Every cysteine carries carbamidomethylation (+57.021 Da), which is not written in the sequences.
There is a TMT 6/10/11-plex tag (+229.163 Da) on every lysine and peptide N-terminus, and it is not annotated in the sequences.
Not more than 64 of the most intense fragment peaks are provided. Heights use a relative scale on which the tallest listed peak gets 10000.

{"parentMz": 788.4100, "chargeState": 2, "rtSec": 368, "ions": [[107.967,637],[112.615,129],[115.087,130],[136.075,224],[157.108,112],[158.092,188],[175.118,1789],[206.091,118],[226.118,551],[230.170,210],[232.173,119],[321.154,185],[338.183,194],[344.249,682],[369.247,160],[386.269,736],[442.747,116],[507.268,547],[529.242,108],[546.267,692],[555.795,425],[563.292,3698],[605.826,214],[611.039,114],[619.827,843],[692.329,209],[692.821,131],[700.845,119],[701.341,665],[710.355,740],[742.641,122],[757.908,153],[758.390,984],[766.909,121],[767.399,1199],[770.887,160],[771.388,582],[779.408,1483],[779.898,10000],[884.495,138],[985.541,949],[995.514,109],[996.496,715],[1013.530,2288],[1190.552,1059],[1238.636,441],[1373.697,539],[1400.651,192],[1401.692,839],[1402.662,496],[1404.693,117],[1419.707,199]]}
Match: RGGQQQEPQYR
Posterior probability: 99%
Other possibilities: n/a
Elemental formula: C63[13C]4H107N22[15N]O21; Theoretical neutral mass: 1574.8116 Da; Intensity explained: 76%; Cleavages seen: 6 of 10
Assigned peaks:
- 175.118: y1
- 338.183: y2
- 563.292: y4
- 692.329: y5
- 1190.552: y10
- 386.269: b1
- 884.495: b6
- 442.747: b6^2
- 1013.530: b7
- 507.268: b7^2
- 555.795: b8^2
- 1238.636: b9
- 619.827: b9^2
- 1401.692: b10
- 157.108: y1-18
- 158.092: y1-17
- 321.154: y2-17
- 546.267: y4-17
- 995.514: b7-18
- 996.496: b7-17
- 985.541: a7
- 779.408: precursor-18^2
- 779.898: precursor-17^2
- 226.118: PQ internal
- 136.075: Y immonium
- 230.170: intact tag

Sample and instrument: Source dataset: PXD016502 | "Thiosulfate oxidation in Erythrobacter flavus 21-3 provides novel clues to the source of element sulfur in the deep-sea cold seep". In terms of species, the sample is from Qipengyuania flava. Recorded for this sample: strain: 21-3; genome: CP032228; material: cells; genotype: wild type; medium: 2216E marine broth in artificial seawater. Digestion was done with trypsin. Precursors were fragmented using HCD; instrument: Q Exactive Plus.